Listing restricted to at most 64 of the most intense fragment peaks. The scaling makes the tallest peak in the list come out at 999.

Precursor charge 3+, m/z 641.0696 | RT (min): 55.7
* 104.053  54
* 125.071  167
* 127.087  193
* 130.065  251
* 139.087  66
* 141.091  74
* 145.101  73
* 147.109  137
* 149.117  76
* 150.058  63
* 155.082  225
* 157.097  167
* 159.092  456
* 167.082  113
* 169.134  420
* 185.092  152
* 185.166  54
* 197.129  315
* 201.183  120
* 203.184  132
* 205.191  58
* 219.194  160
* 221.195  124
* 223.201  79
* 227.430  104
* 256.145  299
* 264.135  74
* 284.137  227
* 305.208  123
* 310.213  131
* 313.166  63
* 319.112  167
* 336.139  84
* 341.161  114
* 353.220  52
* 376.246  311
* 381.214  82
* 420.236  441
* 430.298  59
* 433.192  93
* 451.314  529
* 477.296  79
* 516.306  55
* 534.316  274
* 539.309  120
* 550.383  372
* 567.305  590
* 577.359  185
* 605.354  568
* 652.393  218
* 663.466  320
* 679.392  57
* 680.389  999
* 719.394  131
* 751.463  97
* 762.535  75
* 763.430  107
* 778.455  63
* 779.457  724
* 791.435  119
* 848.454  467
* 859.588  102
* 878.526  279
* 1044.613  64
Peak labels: tag ion = 305.208, int PVL = 310.213, int VPSP = 381.214, b1 = 420.236, y5 2+ = 430.298, y1 = 451.314, a2 = 539.309, y2 = 550.383, b2 = 567.305, a3 = 652.393, y3 = 663.466, b3 = 680.389, a4 = 751.463, y4 = 762.535, b4 = 779.457, y5 = 859.588, b5 = 878.526
Putative peptide: [iTRAQ8plex]-DFLVVPSPVLVK[iTRAQ8plex]
Probability: 0.99
Modified residues: an iTRAQ 8-plex tag on the N-terminus and an iTRAQ 8-plex tag on K12 | Precursor error: -2.1 ppm | Neutral mass: 1920.187 Da

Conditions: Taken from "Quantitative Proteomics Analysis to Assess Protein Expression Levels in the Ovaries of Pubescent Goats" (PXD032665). Taxonomy: Capra hircus. Sample conditions: strain: Anhui white goat; material: ovary; itraq mix: prepubertal and pubertal ovaries. The protein sample was treated with trypsin for digestion. The mass spectrometer used for acquisition was Q Exactive HF.